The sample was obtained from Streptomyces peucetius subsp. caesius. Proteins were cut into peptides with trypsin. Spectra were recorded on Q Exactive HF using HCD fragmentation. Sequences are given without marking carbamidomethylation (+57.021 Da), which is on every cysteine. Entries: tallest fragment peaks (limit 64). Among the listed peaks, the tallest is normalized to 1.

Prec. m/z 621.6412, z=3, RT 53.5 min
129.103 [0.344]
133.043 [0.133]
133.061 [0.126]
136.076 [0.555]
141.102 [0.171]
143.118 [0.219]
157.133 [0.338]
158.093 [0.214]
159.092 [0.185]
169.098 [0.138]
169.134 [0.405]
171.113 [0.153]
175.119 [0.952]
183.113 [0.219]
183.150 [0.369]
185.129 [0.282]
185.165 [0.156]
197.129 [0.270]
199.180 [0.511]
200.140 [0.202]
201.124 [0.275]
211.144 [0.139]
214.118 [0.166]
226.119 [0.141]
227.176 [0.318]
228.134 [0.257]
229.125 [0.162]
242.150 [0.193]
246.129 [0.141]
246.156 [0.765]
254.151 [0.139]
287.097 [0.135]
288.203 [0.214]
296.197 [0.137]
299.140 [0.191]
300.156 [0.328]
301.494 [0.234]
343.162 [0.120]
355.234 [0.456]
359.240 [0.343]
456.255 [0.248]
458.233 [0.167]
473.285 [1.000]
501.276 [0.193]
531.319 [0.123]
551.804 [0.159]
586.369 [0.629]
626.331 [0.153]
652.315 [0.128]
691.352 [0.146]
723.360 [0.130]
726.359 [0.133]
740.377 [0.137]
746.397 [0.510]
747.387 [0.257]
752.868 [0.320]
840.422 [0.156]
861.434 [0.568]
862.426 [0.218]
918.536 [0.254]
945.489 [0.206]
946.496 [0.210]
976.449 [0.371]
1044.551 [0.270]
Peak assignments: 175.119 is y1 | 246.156 is y2 | 359.240 is y3 | 473.285 is y4 | 586.369 is y5 | 746.397 is y6 | 976.449 is y8 | 227.176 is b2 | 355.234 is b3 | 158.093 is y1-NH3 | 456.255 is y4-NH3 | 723.360 is b7-NH3 | 199.180 is a2 | 157.133 is int LA-CO | 185.129 is int LA | 200.140 is int QV-CO | 228.134 is int QV | 242.150 is int LQ | 287.097 is int DGN | 343.162 is int QVD | 133.043 is C(cam) immonium
Candidates:
* ILQVDGNFDDCLNLAR [0.99]
Modified residues: only the fixed ones
Molecular formula: C79H127N23O27S
Calculated monoisotopic mass: 1861.8992 Da
Error: +1.4 ppm
Bond coverage: 9 of 15
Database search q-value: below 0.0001
From protein: Threonine synthase (thrC, A0ABY6IEM2)
Location: 132-147
Taxon: Streptomyces peucetius
Order not fixed by the main ion series: V4-F8